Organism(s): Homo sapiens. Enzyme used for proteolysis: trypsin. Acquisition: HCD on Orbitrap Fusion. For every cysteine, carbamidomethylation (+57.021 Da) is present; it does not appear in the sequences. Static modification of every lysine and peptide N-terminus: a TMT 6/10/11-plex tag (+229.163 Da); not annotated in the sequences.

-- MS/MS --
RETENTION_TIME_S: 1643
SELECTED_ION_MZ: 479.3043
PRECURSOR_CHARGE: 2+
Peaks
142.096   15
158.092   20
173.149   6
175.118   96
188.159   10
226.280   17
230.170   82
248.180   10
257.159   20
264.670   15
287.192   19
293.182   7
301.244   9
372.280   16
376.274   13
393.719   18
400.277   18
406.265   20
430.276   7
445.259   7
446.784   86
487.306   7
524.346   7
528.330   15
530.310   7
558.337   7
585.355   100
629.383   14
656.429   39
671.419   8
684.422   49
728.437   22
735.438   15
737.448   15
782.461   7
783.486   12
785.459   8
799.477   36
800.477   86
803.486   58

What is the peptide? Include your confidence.
- GIQGVVR (0.95)

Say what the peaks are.
175.118 (y1) | 430.276 (y4) | 558.337 (y5) | 671.419 (y6) | 287.192 (b1) | 400.277 (b2) | 528.330 (b3) | 585.355 (b4) | 684.422 (b5) | 783.486 (b6) | 158.092 (y1-NH3) | 257.159 (y2-NH3) | 372.280 (a2) | 656.429 (a5) | 230.170 (tag ion)